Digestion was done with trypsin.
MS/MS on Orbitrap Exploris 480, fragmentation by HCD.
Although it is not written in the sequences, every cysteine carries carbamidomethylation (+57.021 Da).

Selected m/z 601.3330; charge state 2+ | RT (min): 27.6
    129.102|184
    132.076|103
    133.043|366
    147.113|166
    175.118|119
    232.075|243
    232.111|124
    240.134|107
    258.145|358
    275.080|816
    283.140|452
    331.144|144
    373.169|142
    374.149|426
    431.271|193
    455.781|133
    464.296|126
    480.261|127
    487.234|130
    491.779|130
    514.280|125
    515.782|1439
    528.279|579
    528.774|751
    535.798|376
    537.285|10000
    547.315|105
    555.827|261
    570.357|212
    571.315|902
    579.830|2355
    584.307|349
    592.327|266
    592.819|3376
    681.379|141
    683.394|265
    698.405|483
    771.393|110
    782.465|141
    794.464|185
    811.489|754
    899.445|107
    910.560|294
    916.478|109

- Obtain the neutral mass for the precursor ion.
  1200.651 Da, calculated as (m/z − 1.00728) × 2.

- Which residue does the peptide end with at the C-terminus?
  K = lysine.

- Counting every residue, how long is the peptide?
  Residues: 9.

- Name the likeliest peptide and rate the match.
  (carb)-ACVLQRQRK
Est. probability: 90%

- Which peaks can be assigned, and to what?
  - 147.113: y1
- 431.271: y3
- 464.296: y7^2+
- 275.080: b2
- 374.149: b3
- 487.234: b4
- 771.393: b6
- 899.445: b7
- 528.279: b8^2+
- 129.102: y1-H2O
- 698.405: y5-NH3
- 811.489: y6-NH3
- 910.560: y7-NH3
- 455.781: y7-NH3^2+
- 535.798: y8-NH3^2+
- 592.327: prec-H2O^2+
- 592.819: prec-NH3^2+
- 133.043: C(cam) immonium

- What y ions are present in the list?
  y1, y3 and y7.

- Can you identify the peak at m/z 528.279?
  m/z 528.279 represents b8^2+, namely the first 8 residues (ACVLQRQR), charge 2+.